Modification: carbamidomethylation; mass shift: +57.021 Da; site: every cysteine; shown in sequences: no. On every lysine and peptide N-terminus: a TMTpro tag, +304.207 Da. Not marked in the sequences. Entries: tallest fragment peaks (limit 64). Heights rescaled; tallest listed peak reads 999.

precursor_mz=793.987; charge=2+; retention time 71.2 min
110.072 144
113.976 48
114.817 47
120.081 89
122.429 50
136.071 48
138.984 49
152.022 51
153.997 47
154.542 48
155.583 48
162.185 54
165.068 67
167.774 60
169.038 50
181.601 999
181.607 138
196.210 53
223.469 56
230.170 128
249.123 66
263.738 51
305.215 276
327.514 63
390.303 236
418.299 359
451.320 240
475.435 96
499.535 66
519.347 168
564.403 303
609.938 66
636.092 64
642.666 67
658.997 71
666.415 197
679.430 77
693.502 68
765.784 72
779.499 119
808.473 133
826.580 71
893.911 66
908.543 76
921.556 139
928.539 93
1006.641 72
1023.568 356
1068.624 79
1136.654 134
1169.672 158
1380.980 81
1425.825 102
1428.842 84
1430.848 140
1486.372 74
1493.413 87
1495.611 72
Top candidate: ITFLEDLK, high, 99%
Mods: only the fixed ones
Theoretical neutral mass: 1585.9576 Da
Matched intensity: 46%
Bond coverage: 7 of 7
Precursor neutral mass: 1585.959 Da
Peptide ends: one end was not made by the enzyme
Order taken from the database: none
Ion assignments: 451.320 [y1 +K]; 564.403 [y2 +L]; 679.430 [y3 +D]; 808.473 [y4 +E]; 921.556 [y5 +L]; 1068.624 [y6 +F]; 1169.672 [y7 +T]; 418.299 [b1 +I]; 519.347 [b2 +T]; 666.415 [b3 +F]; 779.499 [b4 +L]; 908.543 [b5 +E]; 1023.568 [b6 +D]; 1136.654 [b7 +L]; 390.303 [a1]; 249.123 [int TF]; 120.081 [imm(F)]; 305.215 [intact tag]

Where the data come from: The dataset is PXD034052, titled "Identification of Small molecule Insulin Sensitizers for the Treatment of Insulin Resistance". Species sampled: Mus musculus. The digesting enzyme was trypsin. Fragmentation was carried out by HCD, with Orbitrap Eclipse as the instrument.